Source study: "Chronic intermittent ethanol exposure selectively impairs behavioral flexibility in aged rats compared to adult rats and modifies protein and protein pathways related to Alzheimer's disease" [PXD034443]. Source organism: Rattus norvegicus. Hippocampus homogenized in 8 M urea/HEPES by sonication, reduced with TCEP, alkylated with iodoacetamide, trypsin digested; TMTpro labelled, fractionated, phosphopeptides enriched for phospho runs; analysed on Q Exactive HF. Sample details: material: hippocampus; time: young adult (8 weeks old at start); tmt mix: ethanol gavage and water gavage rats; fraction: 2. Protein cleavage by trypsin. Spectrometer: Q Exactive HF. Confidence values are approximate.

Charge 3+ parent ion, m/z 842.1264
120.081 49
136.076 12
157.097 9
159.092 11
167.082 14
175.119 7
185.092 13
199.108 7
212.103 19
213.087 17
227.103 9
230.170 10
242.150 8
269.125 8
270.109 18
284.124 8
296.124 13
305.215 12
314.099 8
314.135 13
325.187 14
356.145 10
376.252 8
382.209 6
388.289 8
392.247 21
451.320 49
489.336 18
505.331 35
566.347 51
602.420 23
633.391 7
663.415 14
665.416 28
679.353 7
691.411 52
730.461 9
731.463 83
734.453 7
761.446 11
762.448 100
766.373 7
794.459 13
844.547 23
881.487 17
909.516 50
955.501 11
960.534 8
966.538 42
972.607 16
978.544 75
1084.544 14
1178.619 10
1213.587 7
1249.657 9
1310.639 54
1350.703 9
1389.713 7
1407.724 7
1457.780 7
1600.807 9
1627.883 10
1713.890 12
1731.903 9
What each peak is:
- y1, 175.119
- y5, 679.353
- y7, 955.501
- y8, 1084.544
- y9, 1213.587
- y10, 1310.639
- b1, 376.252
- b2, 489.336
- b3, 602.420
- b4, 731.463
- b5, 844.547
- b6, 972.607
- EPE internal, 356.145
- imm(F), 120.081
- imm(Y), 136.076
- tag ion, 305.215
Proposed peptide: (tmtpro)-ALLELQLEPEELYQTFQR (0.99)
Chemical formula: C109[13C]7H183N25[15N]2O35
Calculated monoisotopic mass: 2523.3545 Da
Mass error: +1.1 ppm
Matched intensity: 28%
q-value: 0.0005
Protein match: Elongation factor 2 (Eef2, P05197)
Location: 163-180
Protein's organism: Rattus norvegicus
Measured neutral mass: 2523.357 Da
Residues the ladder does not order: L7-E8, L12-Y13, Q14-Q17